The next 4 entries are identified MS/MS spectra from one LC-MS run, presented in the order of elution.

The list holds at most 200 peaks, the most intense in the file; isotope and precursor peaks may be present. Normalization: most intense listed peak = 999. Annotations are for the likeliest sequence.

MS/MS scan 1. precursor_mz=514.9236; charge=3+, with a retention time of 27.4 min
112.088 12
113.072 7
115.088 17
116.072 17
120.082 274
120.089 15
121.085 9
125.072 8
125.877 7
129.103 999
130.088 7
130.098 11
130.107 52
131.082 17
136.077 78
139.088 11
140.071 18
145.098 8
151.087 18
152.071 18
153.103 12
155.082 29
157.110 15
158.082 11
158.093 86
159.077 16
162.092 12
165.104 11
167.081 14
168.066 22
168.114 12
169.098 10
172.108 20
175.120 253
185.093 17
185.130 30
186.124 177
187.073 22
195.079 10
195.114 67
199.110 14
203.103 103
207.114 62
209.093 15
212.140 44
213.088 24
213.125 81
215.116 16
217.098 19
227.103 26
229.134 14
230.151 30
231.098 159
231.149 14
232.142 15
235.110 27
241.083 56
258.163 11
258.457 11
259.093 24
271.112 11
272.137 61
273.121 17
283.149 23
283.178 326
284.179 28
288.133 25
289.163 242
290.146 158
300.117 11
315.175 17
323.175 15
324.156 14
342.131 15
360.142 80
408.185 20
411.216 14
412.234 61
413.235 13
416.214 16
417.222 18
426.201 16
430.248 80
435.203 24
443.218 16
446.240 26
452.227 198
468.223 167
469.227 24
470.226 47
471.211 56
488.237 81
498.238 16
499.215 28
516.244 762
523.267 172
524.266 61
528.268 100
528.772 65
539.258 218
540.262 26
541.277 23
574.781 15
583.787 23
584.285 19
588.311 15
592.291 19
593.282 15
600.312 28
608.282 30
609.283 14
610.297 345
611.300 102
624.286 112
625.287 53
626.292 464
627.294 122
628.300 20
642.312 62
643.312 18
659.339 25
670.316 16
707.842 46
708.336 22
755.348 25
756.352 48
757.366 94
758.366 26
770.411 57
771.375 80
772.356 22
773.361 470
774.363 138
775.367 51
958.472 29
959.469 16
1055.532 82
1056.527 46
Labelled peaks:
ion	m/z
Imm-R-NH3	112.088
Imm-Y	136.077
y1-H2O	157.110
y1-NH3	158.093
y1	175.120
b2-H2O	212.140
b2-NH3	213.125
y2-NH3	215.116
b2	230.151
y2	232.142
y3-NH3	272.137
int. PGK	283.178
int. PGK M+1	284.179
y3	289.163
int. TEE-H2O	342.131
int. TEE	360.142
y4-NH3	435.203
int. PGKY	446.240
y4	452.227
b4-H2O	470.226
b4-NH3	471.211
b4	488.237
y5	523.267
y5 M+1	524.266
y10++	528.268
y10++ M+1	528.772
y11-H2O++	583.787
y11-H2O++ M+1	584.285
y6-H2O	592.291
y6	610.297
y6 M+1	611.300
b6	642.312
b6 M+1	643.312
y13++	707.842
y7-H2O	755.348
b7	770.411
y7	773.361
y7 M+1	774.363
y7 M+2	775.367
y9	958.472
y9 M+1	959.469
y10	1055.532
y10 M+1	1056.527
Likeliest peptide: KTEEPGKYSAYGGR
Confidence: secure
Competing matches: none in contention
Calculated monoisotopic mass: 1541.7474 Da
Species: Homo sapiens
Measured neutral mass: 1541.749 Da

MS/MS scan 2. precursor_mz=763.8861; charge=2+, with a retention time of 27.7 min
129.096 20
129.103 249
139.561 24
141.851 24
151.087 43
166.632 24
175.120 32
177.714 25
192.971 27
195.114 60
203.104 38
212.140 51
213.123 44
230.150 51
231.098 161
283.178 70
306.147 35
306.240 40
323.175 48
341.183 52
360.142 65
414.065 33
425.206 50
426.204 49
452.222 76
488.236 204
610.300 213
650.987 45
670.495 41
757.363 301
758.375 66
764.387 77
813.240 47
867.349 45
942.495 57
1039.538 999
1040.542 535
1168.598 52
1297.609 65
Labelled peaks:
ion	m/z
y1	175.120
int. TE-CO	203.104
b2-H2O	212.140
b2-NH3	213.123
b2	230.150
int. TE	231.098
int. PGK	283.178
int. FSA	306.147
b3-H2O	341.183
int. TEE	360.142
y4	452.222
b4	488.236
y6	610.300
y7	757.363
y9	942.495
y10	1039.538
y10 M+1	1040.542
y11	1168.598
y12	1297.609
Likeliest peptide: KTEEPGKFSAYGGR
Confidence: secure
Competing matches: none in contention
Calculated monoisotopic mass: 1525.7525 Da
Species: Homo sapiens
Measured neutral mass: 1525.758 Da

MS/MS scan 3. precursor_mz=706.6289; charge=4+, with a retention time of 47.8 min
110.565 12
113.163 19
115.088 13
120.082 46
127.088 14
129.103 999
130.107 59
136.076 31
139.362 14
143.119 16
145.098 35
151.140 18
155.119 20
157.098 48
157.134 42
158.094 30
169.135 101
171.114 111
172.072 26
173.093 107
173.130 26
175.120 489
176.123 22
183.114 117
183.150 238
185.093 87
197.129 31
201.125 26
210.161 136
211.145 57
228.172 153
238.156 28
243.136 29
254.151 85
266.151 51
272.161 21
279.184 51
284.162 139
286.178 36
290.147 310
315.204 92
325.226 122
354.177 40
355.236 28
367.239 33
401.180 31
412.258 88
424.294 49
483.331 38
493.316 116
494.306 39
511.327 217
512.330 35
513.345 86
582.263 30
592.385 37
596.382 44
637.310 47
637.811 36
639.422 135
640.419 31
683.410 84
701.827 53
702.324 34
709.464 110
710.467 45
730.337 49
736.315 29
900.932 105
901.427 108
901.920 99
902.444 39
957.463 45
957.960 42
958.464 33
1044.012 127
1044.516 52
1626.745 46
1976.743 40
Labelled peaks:
ion	m/z
Imm-F	120.082
y1-NH3	158.094
int. GGG	172.072
y1	175.120
y1 M+1	176.123
b2-H2O	210.161
b2-NH3	211.145
b2	228.172
int. VTA-H2O	254.151
int. VSP-H2O	266.151
int. VTA	272.161
int. VSP	284.162
int. TAL	286.178
y2	290.147
b3	315.204
int. PVK	325.226
y3-H2O	401.180
b4	412.258
int. PVKV	424.294
a5	483.331
b5-H2O	493.316
b5	511.327
b5 M+1	512.330
int. PVKVTA	596.382
y10++	637.310
y10++ M+1	637.811
b6	639.422
b6 M+1	640.419
y11++	701.827
y11++ M+1	702.324
y16++	900.932
y16++ M+1	901.427
y17++	957.463
y17++ M+1	957.960
y17++ M+2	958.464
Likeliest peptide: KVSPVKVTALGGGNLEATFTFMREDR
Confidence: probable
Competing matches: none in contention
Calculated monoisotopic mass: 2822.4749 Da
Species: Homo sapiens
Measured neutral mass: 2822.486 Da

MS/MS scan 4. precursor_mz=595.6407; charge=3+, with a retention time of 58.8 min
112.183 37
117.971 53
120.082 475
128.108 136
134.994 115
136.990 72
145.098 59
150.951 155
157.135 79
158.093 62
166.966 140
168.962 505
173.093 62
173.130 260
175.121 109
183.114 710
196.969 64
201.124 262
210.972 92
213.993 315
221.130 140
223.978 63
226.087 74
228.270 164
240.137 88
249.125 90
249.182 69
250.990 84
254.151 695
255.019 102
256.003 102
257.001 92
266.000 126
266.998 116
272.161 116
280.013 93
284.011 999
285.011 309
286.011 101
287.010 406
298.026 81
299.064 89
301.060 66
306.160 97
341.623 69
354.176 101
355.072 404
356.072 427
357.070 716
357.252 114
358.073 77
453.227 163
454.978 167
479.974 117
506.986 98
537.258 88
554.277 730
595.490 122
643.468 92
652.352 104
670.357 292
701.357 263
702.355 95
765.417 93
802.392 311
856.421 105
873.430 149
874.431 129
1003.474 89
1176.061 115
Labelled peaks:
ion	m/z
Imm-F	120.082
y1-NH3	158.093
a2	173.130
y1	175.121
b2-H2O	183.114
b2	201.124
b3-H2O	254.151
b3	272.161
y2	306.160
y3	453.227
y4-NH3	537.258
y4	554.277
b8-H2O	652.352
b8	670.357
y5	701.357
y5 M+1	702.355
b9-H2O	765.417
y6	802.392
y7	873.430
y7 M+1	874.431
Likeliest peptide: VTALGGGNLEATFTFMR
Confidence: secure
Competing matches: none in contention
Calculated monoisotopic mass: 1783.8927 Da
Species: Homo sapiens
Measured neutral mass: 1783.900 Da

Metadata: Sample source (organism): Homo sapiens. Peptides were produced with trypsin as the protease. Fragmentation used: HCD.